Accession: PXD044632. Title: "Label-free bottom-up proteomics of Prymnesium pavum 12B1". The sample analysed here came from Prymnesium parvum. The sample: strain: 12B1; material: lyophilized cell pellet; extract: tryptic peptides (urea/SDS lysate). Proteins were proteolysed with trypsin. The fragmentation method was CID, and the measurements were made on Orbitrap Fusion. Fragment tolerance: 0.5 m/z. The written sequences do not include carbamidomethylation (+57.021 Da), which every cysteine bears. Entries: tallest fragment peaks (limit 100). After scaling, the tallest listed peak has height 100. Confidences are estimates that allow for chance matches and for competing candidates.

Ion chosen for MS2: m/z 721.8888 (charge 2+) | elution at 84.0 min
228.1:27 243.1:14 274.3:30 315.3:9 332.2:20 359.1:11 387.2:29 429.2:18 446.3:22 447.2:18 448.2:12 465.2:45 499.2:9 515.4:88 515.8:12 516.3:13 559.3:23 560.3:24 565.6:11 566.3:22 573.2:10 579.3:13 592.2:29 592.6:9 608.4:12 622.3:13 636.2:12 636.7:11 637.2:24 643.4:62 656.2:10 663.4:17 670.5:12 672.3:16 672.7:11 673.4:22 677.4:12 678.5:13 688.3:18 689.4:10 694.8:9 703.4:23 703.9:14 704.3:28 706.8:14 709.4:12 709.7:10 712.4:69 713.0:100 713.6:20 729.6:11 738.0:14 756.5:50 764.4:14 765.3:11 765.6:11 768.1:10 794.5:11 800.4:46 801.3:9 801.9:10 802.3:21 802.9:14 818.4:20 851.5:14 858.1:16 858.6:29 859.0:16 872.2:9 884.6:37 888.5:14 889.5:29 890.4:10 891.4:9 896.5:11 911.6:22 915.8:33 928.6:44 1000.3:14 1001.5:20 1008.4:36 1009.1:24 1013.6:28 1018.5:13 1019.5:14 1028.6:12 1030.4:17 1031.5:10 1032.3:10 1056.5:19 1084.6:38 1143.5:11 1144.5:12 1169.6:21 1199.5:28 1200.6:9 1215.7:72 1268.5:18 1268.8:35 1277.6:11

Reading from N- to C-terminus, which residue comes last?
That is arginine (R).

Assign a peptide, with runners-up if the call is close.
VQMAEQLQQIVR
Match probability: 0.99

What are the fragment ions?
mz,ion
274.3,y2
387.2,y3
515.4,y4
643.4,y5
756.5,y6
884.6,y7
1013.6,y8
1084.6,y9
1215.7,y10
608.4,y10²⁺
228.1,b2
359.1,b3
559.3,b5
800.4,b7
928.6,b8
1056.5,b9
1169.6,b10
1268.8,b11
713.0,precursor-H2O²⁺
801.3,b7+i

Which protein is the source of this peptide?
Importin N-terminal domain-containing protein (AB1Y20_006547, A0AB34J0Z6), residues 613 to 624.

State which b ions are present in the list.
b2, b3, b5, b7, b8, b9, b10 and b11.